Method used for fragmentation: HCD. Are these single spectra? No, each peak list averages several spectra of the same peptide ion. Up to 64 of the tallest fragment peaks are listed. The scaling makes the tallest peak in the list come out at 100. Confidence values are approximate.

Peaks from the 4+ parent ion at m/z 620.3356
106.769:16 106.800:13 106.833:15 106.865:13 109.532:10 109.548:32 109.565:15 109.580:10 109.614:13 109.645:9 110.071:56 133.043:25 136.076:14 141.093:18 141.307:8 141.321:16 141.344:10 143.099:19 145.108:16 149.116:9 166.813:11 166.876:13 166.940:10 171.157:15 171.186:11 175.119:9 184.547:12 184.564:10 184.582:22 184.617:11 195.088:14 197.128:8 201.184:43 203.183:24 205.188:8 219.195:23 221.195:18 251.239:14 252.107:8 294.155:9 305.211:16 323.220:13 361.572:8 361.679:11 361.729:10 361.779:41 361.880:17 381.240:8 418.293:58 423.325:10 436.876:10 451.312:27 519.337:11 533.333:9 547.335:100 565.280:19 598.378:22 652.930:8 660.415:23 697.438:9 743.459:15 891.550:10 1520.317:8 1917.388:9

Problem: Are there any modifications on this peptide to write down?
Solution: Yes. What should be reported: an iTRAQ 8-plex tag on the N-terminus, carbamidomethylation on C5, carbamidomethylation on C8 and an iTRAQ 8-plex tag on K17.

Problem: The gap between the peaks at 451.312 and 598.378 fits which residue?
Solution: They sit 147.066 apart, and that matches phenylalanine (F) (residue mass 147.068).

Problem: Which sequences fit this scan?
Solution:
- [iTRAQ8plex]-IEITC[Carbamidomethyl]AAC[Carbamidomethyl]GGHLGHVFK[iTRAQ8plex] [confident]

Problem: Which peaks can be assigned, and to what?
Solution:
* 110.071 = imm(H)
* 133.043 = imm(C(cam))
* 252.107 = internal GGH
* 294.155 = internal GHV
* 305.211 = whole tag
* 418.293 = b1
* 451.312 = y1
* 519.337 = a2
* 547.335 = b2
* 598.378 = y2
* 660.415 = b3
* 697.438 = y3
* 743.459 = b4-H2O

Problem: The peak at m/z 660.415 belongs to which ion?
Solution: The m/z 660.415 peak is b3, meaning the first 3 residues (IEI), charge 1+.

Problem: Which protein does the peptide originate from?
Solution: Peptide methionine sulfoxide reductase B2, chloroplastic (MSRB2, Q9C5C8), residues 158 to 174.